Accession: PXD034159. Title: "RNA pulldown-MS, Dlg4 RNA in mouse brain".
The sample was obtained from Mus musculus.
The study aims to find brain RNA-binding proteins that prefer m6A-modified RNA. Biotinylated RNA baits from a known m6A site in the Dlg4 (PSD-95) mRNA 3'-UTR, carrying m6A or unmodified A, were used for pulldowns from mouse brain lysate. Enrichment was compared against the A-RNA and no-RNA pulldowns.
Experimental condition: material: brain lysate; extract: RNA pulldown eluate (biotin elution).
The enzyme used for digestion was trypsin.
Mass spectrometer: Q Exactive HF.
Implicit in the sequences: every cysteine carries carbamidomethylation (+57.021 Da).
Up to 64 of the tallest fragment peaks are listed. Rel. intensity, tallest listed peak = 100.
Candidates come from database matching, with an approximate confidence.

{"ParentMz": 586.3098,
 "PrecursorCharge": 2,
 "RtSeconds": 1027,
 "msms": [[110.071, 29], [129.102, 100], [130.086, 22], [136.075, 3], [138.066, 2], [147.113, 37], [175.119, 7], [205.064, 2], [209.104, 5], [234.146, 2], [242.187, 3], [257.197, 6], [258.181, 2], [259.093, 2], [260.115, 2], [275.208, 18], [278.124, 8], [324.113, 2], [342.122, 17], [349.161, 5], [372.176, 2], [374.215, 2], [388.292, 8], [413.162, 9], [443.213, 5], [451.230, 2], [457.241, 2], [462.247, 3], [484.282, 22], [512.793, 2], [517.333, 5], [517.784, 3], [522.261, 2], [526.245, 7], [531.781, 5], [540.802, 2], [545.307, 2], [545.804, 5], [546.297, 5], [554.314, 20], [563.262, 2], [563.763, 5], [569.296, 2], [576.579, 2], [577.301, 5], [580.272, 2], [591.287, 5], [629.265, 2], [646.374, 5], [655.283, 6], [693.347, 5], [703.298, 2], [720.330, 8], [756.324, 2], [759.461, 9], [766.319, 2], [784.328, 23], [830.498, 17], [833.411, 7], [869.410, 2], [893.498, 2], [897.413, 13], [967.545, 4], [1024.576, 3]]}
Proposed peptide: M[+15.9949]GHALEEIKK (firm, 99%)
Mods: oxidation on M1
Formula: C50H86N14O16S
Calculated monoisotopic mass: 1170.6067 Da
Precursor mass error: -1.4 ppm
Matched intensity: 86%
Cleavages seen: 9 of 9
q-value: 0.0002
Taxon: Mus musculus
Residues the ladder does not order: none
Fragment annotation: 110.07 (Imm-H) | 129.10 (y1-18) | 130.09 (y1-17) | 147.11 (y1) | 205.06 (b2) | 209.10 (int. HA) | 242.19 (int. IK) | 257.20 (y2-18) | 258.18 (y2-17) | 259.09 (int. EE) | 275.21 (y2) | 278.12 (b3-64) | 324.11 (b3-18) | 342.12 (b3) | 349.16 (b4-64) | 372.18 (int. LEE) | 388.29 (y3) | 413.16 (b4) | 443.21 (int. ALEE) | 451.23 (int. HALE) | 462.25 (b5-64) | 484.28 (y8(2+)) | 512.79 (y9(2+)) | 517.33 (y4) | 526.25 (b5) | 554.31 (prec-64(2+)) | 577.30 (prec-18(2+)) | 591.29 (b6-64) | 646.37 (y5) | 655.28 (b6) | 720.33 (b7-64) | 759.46 (y6) | 766.32 (b7-18) | 784.33 (b7) | 830.50 (y7) | 833.41 (b8-64) | 897.41 (b8) | 1024.58 (y9)